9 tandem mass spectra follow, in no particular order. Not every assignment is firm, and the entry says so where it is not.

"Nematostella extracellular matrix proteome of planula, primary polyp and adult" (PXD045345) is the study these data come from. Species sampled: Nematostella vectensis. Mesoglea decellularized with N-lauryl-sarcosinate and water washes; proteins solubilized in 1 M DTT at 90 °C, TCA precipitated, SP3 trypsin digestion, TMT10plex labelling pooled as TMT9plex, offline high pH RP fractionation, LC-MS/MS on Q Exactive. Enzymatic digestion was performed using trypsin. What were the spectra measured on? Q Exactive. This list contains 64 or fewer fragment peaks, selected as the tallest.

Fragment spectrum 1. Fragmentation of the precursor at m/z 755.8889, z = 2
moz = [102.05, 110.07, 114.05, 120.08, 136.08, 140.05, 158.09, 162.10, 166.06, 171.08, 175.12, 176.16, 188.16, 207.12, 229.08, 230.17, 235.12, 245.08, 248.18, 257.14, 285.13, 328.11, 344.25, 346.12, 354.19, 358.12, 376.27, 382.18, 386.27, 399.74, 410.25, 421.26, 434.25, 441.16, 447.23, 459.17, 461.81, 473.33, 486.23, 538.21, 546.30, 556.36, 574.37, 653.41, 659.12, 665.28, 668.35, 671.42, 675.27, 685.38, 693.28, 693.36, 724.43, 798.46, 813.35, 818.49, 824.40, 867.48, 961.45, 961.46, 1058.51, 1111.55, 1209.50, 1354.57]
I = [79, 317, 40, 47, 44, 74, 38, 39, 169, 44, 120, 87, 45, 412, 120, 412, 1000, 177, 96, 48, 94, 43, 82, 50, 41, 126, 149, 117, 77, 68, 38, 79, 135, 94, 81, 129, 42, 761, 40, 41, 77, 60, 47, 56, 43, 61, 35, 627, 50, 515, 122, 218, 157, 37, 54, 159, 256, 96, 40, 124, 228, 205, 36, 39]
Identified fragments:
mz,ion
102.05,immonium E
110.07,immonium H
114.05,b1
120.08,immonium F
229.08,b2
230.17,intact tag
328.11,internal DET-H2O
346.12,internal DET
358.12,b3
376.27,y1
382.18,internal PHF
441.16,b4-H2O
459.17,b4
473.33,y2
538.21,b5-H2O
556.36,y3-H2O
574.37,y3
653.41,y4-H2O
665.28,a6
671.42,y4
675.27,b6-H2O
693.28,b6
818.49,y5
ID: [Acetyl]-ADETPHFPTPK[TMT6plex] (99%)
Chemical formula: C66[13C]4H104N15[15N]O21
Explained intensity: 41%

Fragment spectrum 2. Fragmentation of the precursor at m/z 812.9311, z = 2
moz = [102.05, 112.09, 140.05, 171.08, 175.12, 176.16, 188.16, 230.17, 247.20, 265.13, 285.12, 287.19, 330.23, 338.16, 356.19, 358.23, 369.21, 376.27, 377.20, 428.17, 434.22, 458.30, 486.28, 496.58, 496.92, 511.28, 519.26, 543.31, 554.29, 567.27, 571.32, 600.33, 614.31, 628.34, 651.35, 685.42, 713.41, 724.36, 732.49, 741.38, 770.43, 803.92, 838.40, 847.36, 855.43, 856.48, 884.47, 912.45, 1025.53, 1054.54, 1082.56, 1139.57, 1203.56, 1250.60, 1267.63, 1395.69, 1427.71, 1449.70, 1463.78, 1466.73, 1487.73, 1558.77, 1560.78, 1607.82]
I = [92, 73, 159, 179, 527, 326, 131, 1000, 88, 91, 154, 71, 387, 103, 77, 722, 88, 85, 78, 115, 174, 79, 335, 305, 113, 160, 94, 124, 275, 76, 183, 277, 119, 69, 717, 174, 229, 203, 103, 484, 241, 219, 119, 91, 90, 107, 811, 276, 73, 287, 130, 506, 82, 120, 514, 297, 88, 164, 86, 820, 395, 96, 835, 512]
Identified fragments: nothing assigned
ID: no reliable match

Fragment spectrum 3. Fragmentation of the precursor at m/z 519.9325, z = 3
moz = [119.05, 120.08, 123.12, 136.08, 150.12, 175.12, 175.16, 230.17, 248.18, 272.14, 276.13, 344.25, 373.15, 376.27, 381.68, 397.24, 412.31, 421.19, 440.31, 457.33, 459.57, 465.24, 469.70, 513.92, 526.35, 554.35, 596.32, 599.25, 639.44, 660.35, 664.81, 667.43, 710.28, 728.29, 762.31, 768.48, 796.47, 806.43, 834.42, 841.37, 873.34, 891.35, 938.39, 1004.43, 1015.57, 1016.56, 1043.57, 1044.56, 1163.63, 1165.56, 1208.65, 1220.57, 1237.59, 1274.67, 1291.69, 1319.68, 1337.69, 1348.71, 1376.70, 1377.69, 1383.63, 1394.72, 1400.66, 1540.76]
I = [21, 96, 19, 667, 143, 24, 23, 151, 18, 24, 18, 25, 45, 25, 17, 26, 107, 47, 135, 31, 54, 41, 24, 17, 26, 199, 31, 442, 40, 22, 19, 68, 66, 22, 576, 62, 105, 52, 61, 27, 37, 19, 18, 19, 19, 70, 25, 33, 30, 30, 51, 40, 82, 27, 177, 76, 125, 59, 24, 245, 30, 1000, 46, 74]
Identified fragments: nothing assigned
ID: unidentified

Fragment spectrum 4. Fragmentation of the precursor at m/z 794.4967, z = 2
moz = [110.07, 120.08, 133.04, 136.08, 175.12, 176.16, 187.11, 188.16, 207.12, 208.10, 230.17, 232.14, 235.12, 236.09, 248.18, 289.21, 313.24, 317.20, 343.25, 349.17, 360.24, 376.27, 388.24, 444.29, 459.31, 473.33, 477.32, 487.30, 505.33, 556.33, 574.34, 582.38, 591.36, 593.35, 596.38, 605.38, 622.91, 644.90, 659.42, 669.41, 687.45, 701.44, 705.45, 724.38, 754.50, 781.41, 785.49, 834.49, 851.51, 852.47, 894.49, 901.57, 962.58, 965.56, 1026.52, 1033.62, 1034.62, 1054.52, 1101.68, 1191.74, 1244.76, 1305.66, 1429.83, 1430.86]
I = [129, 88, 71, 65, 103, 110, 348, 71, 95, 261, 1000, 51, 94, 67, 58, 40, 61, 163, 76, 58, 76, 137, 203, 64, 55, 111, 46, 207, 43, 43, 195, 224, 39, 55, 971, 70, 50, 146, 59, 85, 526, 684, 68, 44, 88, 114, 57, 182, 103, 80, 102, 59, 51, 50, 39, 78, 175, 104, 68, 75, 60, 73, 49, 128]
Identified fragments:
mz,ion
120.08,immonium F
187.11,y2
230.17,intact tag
289.21,a1
317.20,b1
360.24,a2
388.24,b2
459.31,a3
487.30,b3
505.33,internal FK[TMT6plex]
556.33,b4-H2O
574.34,b4
596.38,b7 2+
644.90,b8 2+
669.41,b5-H2O
701.44,b9 2+
705.45,internal SIFK[TMT6plex]
754.50,y5
785.49,prec-H2O 2+
834.49,b6
901.57,y6
1101.68,y8
1191.74,b7
ID: [TMT6plex]-SAVSIFK[TMT6plex]PLPA (99%)
Chemical formula: C70[13C]8H128N14[15N]2O18
Explained intensity: 55%

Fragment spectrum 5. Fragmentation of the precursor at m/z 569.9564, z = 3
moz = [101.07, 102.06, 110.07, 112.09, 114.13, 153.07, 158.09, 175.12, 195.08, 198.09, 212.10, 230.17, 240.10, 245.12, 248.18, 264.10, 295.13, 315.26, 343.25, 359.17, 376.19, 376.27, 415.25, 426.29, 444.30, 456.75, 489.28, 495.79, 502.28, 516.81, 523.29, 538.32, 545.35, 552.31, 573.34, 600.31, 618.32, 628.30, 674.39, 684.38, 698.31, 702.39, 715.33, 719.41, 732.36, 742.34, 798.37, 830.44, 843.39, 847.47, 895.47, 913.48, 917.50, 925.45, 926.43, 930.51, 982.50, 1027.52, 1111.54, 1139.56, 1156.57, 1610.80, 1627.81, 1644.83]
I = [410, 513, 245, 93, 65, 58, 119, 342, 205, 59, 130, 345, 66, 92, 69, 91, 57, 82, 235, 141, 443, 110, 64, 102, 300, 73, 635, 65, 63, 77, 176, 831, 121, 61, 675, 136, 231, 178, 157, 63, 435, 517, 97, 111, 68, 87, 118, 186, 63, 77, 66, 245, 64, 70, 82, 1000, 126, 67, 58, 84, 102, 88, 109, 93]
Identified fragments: nothing assigned
ID: none found

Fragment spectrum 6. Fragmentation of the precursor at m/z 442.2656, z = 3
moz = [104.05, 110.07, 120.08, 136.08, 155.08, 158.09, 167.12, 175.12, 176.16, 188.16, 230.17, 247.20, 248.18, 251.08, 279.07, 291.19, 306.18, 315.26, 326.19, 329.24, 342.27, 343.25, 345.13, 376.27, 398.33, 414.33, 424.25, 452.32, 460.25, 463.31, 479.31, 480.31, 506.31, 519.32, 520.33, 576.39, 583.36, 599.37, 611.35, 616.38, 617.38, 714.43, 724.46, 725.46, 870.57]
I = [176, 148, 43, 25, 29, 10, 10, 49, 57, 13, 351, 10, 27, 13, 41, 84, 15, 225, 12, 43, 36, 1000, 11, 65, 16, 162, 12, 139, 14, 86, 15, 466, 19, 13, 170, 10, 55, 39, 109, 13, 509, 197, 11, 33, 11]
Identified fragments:
mz,ion
104.05,immonium M
110.07,immonium H
155.08,internal PG
230.17,intact tag
306.18,b3 2+
315.26,a1
343.25,b1
376.27,y1
452.32,a2
463.31,y2
480.31,b2
520.33,y3
583.36,a3
599.37,y4-H2O
611.35,b3
617.38,y4
714.43,y5
ID: [TMT6plex]-IHMPPGSK[TMT6plex] (98%)
Chemical formula: C54[13C]8H103N13[15N]2O14S
Explained intensity: 82%

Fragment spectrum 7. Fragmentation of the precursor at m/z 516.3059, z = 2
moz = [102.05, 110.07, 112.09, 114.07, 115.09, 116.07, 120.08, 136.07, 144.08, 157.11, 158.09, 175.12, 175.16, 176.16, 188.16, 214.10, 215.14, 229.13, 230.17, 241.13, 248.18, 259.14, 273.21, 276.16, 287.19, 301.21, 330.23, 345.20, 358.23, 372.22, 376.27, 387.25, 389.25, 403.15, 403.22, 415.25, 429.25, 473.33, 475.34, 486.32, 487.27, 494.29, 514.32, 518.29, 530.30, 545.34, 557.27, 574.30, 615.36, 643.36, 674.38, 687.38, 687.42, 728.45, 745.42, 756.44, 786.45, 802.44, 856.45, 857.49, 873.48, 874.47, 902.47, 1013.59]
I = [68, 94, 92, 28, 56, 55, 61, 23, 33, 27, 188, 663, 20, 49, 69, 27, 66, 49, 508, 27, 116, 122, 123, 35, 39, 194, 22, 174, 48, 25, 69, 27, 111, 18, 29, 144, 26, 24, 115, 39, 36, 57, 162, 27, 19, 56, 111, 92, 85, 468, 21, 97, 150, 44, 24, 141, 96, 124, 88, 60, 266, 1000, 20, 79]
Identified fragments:
mz,ion
102.05,immonium E
112.09,immonium R-NH3
157.11,y1-H2O
158.09,y1-NH3
175.12,y1
230.17,intact tag
259.14,y2-NH3
276.16,y2
287.19,b1
372.22,y3-NH3
387.25,a2
389.25,y3
415.25,b2
486.32,a3
514.32,b3
518.29,y4
615.36,a4
643.36,b4
728.45,a5
745.42,y6
756.44,b5
857.49,b6
ID: [TMT6plex]-GQVEITR (90%)
Chemical formula: C41[13C]4H79N12[15N]O14
Explained intensity: 44%

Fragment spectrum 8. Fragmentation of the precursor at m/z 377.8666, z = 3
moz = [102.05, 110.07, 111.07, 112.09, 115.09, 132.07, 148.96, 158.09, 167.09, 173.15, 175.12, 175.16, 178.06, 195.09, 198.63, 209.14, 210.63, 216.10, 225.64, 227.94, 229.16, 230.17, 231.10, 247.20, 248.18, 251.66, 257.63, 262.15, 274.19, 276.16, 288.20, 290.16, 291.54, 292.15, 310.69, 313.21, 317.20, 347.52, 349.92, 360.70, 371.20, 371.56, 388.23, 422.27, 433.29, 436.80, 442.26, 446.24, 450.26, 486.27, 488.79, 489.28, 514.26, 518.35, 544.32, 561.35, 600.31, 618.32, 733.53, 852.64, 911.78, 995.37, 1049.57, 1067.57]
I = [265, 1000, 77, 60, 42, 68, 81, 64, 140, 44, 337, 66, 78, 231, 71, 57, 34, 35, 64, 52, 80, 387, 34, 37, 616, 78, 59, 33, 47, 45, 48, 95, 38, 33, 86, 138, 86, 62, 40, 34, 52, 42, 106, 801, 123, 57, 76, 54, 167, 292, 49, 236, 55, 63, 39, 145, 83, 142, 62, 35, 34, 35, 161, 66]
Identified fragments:
mz,ion
102.05,immonium E
110.07,immonium H
112.09,immonium R-NH3
158.09,y1-NH3
175.12,y1
230.17,intact tag
257.63,b2 2+
274.19,y2
371.20,y3-NH3
388.23,y3
450.26,b2-CH4SO
486.27,a2
489.28,y4
514.26,b2
600.31,y5-H2O
618.32,y5
ID: [TMT6plex]-M[Oxidation]HETNVR (50%)

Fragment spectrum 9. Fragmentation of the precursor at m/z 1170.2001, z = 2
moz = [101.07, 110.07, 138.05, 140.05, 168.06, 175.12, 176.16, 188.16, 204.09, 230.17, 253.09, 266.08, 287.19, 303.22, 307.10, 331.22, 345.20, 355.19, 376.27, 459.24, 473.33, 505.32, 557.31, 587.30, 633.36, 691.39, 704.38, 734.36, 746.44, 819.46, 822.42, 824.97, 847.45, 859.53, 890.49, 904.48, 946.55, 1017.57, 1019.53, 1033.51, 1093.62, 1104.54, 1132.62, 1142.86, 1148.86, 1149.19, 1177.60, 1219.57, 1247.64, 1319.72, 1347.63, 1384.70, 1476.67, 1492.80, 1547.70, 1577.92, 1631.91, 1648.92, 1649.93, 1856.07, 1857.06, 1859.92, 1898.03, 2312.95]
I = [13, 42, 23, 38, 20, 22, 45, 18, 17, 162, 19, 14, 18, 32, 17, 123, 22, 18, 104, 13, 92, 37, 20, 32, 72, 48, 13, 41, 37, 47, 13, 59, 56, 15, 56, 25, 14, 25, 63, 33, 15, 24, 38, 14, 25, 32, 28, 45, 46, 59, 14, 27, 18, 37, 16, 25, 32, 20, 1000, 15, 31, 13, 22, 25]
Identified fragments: nothing assigned
ID: unknown